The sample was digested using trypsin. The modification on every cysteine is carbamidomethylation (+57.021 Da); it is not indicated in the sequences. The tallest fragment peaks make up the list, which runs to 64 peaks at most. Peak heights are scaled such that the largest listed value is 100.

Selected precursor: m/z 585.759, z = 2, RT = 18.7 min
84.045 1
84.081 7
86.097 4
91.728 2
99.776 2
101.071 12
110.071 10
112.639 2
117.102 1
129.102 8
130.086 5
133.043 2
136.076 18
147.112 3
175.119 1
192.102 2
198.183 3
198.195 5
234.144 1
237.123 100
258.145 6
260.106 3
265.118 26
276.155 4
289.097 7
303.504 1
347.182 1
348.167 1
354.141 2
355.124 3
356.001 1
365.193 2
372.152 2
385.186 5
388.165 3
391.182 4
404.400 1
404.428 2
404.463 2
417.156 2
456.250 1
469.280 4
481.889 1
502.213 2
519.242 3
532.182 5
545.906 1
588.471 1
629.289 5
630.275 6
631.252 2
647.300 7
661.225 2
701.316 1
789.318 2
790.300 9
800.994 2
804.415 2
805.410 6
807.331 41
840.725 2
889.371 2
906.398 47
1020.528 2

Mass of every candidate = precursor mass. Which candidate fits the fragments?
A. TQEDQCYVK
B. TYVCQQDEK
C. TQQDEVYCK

Pick B, TYVCQQDEK.

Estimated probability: 0.99
Ions assigned: 84.045 immonium E-H2O, 84.081 immonium K-NH3, 101.071 immonium Q, 129.102 y1-H2O, 130.086 y1-NH3, 133.043 immonium C(cam), 136.076 immonium Y, 147.112 y1, 237.123 a2, 258.145 y2-H2O, 260.106 int. VC, 265.118 b2, 276.155 y2, 289.097 int. CQ, 372.152 int. QQD, 388.165 int. VCQ, 391.182 y3, 417.156 int. CQQ, 502.213 y4-NH3, 519.242 y4, 532.182 int. CQQD, 629.289 y5-H2O, 630.275 y5-NH3, 647.300 y5, 789.318 y6-H2O, 790.300 y6-NH3, 807.331 y6, 889.371 y7-NH3, 906.398 y7